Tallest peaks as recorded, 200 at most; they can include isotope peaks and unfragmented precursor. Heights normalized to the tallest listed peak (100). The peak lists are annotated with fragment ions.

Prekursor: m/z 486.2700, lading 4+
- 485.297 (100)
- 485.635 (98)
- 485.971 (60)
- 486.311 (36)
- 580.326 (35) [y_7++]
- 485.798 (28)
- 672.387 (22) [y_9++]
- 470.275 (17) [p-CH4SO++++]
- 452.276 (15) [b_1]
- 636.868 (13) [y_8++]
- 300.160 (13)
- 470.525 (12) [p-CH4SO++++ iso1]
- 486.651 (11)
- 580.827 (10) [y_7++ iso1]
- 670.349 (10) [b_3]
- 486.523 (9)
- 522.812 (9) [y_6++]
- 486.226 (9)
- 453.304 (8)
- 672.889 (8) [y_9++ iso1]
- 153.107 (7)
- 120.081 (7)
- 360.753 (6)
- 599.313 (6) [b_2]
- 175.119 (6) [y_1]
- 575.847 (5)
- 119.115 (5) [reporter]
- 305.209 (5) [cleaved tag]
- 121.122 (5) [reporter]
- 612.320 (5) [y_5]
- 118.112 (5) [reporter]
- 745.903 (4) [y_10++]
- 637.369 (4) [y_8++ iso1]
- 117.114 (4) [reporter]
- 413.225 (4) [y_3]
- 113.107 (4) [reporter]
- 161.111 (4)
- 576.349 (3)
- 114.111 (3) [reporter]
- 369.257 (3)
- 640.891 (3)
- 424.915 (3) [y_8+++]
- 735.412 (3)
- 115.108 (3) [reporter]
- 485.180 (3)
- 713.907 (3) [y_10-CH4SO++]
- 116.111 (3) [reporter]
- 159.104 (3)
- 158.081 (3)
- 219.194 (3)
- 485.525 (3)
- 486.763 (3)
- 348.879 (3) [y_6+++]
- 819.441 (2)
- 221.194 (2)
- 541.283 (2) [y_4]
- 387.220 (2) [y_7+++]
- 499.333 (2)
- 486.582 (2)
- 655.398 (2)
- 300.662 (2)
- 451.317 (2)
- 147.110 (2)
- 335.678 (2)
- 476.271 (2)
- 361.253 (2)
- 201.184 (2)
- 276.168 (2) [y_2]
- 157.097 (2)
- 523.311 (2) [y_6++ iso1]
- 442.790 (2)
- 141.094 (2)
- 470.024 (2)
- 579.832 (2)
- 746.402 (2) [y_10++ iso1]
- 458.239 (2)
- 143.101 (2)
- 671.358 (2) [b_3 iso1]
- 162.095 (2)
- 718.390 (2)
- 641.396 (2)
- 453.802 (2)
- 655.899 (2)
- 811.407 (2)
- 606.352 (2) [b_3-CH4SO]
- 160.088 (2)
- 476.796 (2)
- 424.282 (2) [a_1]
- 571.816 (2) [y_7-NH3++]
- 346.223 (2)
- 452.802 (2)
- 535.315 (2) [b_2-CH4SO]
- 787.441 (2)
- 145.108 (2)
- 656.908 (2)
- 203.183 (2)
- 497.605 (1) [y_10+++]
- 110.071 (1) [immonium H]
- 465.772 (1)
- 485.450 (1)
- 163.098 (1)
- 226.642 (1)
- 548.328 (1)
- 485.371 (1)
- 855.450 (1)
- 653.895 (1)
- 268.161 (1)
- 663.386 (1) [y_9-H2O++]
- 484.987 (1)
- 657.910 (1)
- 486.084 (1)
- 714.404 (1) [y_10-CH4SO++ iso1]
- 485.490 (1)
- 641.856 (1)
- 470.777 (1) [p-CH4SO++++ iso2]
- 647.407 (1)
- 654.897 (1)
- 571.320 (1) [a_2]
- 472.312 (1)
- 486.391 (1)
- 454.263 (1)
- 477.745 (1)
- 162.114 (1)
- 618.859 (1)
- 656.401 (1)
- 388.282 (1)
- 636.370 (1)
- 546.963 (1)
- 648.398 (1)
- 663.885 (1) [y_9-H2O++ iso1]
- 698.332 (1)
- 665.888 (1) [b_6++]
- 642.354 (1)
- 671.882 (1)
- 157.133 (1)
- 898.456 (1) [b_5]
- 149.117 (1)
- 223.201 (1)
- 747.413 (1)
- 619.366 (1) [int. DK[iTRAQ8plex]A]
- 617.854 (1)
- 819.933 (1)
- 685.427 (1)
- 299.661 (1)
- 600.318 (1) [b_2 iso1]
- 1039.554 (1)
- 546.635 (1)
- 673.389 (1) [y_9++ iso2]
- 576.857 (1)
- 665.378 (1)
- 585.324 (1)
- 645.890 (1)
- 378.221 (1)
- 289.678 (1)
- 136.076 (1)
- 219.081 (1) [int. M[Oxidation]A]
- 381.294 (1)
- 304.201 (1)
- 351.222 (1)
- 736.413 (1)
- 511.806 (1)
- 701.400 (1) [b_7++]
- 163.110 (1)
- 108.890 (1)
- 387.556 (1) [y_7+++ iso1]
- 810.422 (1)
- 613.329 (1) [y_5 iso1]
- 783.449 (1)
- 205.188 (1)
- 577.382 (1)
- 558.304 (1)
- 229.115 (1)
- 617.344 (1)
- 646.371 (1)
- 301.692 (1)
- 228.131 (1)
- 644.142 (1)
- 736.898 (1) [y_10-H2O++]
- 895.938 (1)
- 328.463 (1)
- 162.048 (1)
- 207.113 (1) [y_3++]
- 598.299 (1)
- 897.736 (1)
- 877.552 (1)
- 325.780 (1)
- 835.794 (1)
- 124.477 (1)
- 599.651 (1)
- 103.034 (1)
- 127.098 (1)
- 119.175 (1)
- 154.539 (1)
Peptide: [iTRAQ8plex]-FM[Oxidation]AIDK[iTRAQ8plex]AQHTR (fairly high)
Modified residues: an iTRAQ 8-plex tag on the N-terminus, oxidation on M2 and an iTRAQ 8-plex tag on K6
Monoisotopic mass: 1941.0716 Da
Share of listed intensity explained: 32%
Bonds covered: 10 of 10
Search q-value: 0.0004

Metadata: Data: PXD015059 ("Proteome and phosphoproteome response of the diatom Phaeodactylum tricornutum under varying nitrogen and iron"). Sample organism: Phaeodactylum tricornutum. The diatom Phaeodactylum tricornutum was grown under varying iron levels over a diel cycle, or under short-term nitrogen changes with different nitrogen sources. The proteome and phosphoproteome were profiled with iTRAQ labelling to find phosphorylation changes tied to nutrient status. Proteins were proteolysed with trypsin. Instrument for these spectra: LTQ Orbitrap Velos.